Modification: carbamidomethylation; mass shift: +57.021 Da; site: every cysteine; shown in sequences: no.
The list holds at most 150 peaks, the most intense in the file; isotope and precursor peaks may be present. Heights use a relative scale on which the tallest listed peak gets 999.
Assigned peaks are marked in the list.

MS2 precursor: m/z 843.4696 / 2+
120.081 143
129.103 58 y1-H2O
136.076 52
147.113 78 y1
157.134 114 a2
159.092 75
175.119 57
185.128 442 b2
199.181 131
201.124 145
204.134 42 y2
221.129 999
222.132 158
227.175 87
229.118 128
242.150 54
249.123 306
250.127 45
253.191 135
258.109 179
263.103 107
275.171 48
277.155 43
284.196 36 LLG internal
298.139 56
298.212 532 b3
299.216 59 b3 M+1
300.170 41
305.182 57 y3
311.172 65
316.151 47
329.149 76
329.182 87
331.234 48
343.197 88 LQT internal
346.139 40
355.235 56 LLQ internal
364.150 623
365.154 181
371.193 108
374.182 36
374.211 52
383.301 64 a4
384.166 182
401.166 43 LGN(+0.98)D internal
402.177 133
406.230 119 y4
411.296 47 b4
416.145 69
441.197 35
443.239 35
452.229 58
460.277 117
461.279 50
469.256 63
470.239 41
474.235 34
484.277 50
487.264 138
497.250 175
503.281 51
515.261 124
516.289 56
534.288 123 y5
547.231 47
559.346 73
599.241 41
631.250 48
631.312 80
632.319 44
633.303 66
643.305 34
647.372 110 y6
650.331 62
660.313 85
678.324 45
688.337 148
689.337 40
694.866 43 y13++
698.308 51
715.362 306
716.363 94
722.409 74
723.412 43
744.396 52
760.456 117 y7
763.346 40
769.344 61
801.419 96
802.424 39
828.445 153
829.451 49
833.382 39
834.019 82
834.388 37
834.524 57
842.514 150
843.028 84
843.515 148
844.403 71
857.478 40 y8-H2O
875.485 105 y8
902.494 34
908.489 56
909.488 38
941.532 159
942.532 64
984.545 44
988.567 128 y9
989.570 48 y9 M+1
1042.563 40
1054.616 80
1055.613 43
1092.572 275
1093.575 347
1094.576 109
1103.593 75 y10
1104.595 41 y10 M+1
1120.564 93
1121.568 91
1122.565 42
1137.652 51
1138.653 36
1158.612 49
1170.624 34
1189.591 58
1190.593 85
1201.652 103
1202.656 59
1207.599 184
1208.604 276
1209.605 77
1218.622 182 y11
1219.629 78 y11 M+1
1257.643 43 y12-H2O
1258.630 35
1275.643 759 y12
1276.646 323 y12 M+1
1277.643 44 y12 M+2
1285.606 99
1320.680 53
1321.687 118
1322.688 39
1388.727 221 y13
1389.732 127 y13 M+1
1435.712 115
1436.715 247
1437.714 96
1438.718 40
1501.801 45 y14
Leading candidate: LALLGN(+0.98)DLDLLQTTGK (confident, 99%)
Modifications: deamidation on N6
Precursor mass error: -0.0 ppm
Explained intensity: 28%
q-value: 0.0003
Source protein: Cation or drug efflux system protein (slr0454, P74693)
Position in protein: 641-656
Neutral mass: 1684.925 Da

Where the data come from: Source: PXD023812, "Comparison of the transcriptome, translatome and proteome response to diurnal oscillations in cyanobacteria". The specimen is from Synechocystis sp. PCC 6803 substr. GT-I. The sample: strain: PCC 6803 substrain GT-I; material: cells; medium: BG-11; setting: turbidostat photobioreactor, artificial day-night light regime, 7% CO2. Proteolysis was carried out with trypsin. Fragmentation by HCD; spectra measured on Q Exactive HF.